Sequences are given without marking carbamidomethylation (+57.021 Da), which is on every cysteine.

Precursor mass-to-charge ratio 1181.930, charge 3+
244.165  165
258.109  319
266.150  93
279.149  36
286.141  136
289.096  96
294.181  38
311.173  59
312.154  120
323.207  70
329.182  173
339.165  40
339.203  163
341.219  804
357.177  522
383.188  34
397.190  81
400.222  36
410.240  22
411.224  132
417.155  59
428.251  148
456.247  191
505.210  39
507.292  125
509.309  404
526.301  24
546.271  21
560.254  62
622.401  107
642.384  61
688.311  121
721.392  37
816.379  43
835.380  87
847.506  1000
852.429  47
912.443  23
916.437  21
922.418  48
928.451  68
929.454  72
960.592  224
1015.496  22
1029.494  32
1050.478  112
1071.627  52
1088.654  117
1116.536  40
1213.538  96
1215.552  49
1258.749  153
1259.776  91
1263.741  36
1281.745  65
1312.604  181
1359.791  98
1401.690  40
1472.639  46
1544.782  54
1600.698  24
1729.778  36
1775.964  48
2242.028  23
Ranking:
1. AGEVVPPAMYQ(+0.98)FSQYVCQQTGLQIPQLPAPPK: 0.50
2. AGEVVPPAMYQFSQ(+0.98)YVCQQTGLQIPQLPAPPK: 0.40
3. AGEVVPPAMYQFSQYVCQQTGLQIPQLPAPPK with an M+1 precursor: 0.10
Taxon: Homo sapiens
Explained peaks, assuming the first:
y2 244.165
y3 341.219
y5 509.309
y6 622.401
y8 847.506
y9 960.592
y10 1088.654
y12 1258.749
y13 1359.791
y16 1775.964
y27++ 1544.782
b3 258.109
b4 357.177
b5 456.247
b8 721.392
b9 852.429
b10 1015.496
y3-H2O 323.207
y10-NH3 1071.627
b4-H2O 339.165
a4 329.182
a5 428.251
PPA internal 266.150
GEV internal 286.141
CQ internal 289.096
VPP internal 294.181
QIP internal 339.203
PPAM internal 397.190
QTGL internal 400.222
QLPA internal 410.240
CQQ internal 417.155
PQLPA internal 507.292
PPAMY internal 560.254

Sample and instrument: The sample was taken from Homo sapiens. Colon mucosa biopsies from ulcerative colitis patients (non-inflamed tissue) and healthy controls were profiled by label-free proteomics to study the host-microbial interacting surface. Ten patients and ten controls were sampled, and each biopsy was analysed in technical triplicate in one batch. Conditions of this sample: material: colon mucosa biopsy (sigmoid); clinical group: healthy control; method: nanoLC C18, Q Exactive Plus, positive DDA, label-free. Cleavage enzyme: trypsin. For these spectra the fragmentation method was HCD.